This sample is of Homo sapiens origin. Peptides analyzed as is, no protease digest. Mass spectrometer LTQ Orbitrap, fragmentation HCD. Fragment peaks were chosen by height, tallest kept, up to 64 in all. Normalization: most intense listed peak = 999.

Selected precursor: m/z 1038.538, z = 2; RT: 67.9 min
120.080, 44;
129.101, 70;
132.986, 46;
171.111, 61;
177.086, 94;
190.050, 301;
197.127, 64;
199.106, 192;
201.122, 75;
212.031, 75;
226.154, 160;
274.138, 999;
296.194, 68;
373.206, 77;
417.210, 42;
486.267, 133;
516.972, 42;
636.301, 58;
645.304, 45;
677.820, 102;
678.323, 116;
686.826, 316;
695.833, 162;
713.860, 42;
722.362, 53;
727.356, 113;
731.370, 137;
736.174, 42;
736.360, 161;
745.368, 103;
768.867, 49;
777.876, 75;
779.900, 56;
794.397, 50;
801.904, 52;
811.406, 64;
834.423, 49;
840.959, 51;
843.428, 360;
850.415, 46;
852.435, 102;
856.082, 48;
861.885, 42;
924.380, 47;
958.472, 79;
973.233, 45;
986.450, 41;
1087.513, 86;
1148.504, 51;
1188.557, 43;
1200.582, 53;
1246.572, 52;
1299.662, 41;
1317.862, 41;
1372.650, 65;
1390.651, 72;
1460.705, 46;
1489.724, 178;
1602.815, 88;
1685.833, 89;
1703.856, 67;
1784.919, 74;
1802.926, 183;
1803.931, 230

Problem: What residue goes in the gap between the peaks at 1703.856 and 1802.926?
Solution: A difference of 99.070 is observed; it matches valine (V), residue mass 99.068.

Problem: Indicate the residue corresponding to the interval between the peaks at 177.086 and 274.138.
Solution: The residue mass of proline (P) is 97.053, which matches the gap of 97.052.

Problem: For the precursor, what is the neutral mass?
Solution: 2075.061 Da, where the mass equals 2 times (m/z − 1.00728).

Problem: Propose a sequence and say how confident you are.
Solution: PKPYPNNFETTTVITVPTG 0.99

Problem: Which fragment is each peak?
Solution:
274.138  y3
843.428  b15-H2O++
686.826  b12-H2O++
1803.931  b16 isotope
199.106  internal PT
1802.926  b16
1489.724  b13
695.833  b12++
736.360  b13-H2O++
226.154  b2
486.267  b4
745.368  b13++
852.435  b15++
177.086  y2
1685.833  b15-H2O
1602.815  b14
1087.513  b9
958.472  b8
373.206  y4
201.122  internal TV
1784.919  b16-H2O
1390.651  b12
1703.856  b15
1372.650  b12-H2O
197.127  internal VP
811.406  b7
171.111  internal PT-CO
636.301  b11-H2O++
801.904  b14++
645.304  b11++
120.080  imm F
1188.557  b10

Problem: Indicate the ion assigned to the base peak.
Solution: Peak m/z 274.138 -> y3: the last 3 residues (PTG), charge 1+.

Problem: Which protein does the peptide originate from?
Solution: Complement C1r subcomponent (C1R, P00736), residues 35 to 53.

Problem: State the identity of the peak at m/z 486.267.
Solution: Peak at m/z 486.267, assigned b4: the first 4 residues (PKPY), charge 1+.

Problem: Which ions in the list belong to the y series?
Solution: y2, y3 and y4.